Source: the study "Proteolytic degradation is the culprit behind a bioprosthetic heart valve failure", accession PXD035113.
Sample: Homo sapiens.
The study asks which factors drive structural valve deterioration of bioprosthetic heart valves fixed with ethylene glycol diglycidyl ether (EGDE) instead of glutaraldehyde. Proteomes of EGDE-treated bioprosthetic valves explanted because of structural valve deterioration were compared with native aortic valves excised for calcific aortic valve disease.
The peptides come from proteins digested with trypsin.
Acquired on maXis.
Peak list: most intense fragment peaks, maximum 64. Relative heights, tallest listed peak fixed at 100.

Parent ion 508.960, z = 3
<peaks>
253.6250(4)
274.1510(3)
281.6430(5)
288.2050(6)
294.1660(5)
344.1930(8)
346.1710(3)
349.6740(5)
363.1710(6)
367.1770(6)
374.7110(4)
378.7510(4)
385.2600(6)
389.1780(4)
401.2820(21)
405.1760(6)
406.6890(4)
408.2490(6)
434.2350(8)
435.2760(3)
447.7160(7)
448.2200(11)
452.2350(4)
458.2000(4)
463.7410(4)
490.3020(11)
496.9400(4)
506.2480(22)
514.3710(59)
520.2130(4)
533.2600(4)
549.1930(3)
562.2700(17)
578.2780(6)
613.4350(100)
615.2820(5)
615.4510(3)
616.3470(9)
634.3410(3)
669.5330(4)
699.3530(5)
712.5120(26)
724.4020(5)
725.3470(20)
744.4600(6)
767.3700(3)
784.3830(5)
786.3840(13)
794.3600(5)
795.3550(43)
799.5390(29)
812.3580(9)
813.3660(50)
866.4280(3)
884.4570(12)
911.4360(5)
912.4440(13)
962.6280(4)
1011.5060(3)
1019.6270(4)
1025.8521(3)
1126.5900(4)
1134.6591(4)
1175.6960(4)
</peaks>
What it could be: no peptide assigned
Observed mass: 1523.858 Da